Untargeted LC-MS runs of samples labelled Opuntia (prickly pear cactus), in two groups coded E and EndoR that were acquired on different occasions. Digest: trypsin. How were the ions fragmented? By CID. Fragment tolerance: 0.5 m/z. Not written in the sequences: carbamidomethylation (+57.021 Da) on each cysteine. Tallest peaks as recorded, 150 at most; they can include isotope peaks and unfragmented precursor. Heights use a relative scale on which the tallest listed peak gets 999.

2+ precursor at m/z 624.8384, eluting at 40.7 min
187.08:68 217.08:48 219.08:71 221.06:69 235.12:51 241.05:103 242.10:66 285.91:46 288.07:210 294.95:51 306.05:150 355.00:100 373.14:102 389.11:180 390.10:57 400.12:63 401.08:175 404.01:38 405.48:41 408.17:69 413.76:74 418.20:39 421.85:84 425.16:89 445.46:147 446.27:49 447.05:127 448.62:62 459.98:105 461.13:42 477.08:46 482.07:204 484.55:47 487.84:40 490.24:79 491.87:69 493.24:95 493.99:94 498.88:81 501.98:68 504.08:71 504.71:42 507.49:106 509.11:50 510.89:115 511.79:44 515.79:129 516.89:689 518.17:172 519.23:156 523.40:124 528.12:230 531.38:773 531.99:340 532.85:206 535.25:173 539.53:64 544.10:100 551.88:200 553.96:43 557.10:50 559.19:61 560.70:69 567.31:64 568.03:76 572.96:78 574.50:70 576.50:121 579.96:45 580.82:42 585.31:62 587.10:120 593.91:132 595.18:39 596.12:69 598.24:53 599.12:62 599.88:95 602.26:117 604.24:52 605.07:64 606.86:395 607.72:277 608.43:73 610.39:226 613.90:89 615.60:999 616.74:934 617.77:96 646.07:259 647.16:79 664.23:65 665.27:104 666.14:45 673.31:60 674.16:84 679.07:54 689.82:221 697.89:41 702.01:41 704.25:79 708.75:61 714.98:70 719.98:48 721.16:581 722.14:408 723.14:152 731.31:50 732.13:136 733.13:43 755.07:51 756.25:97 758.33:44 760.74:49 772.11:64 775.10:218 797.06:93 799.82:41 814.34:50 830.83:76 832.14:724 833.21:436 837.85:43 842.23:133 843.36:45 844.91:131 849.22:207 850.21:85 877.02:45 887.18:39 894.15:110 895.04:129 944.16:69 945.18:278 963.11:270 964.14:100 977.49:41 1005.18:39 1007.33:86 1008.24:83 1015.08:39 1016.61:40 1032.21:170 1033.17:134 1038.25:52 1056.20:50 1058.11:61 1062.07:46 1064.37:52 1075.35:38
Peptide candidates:
- SVVNQGFGATIR: very high, 99%
Elemental formula: C54H89N17O17
Share of listed intensity explained: 30%
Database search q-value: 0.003
Precursor neutral mass: 1247.662 Da
Residues whose order the peaks leave open: S1-V2, I11-R12
Interpreted peaks: y2 +IR (288.07), y3 +T (389.11), y4 +A (459.98), y5 +G (516.89), y6 +F (664.23), y7 +G (721.16), y8 +Q (849.22), y8^2+ (425.16), y9 +N (963.11), y9^2+ (482.07), y10^2+ +V (531.38), b3 +SVV (285.91), b4 +N (400.12), b5 +Q (528.12), b7 +GF (732.13), b5-NH3 (510.89), b6-NH3 (568.03), b8-NH3 (772.11), b9-H2O (842.23), precursor-H2O^2+ (615.60), y3 13C (390.10), y4 13C (461.13), b5-NH3 13C (511.79), b7 13C (733.13), b9-H2O 13C (843.36), y8 13C (850.21), y9 13C (964.14)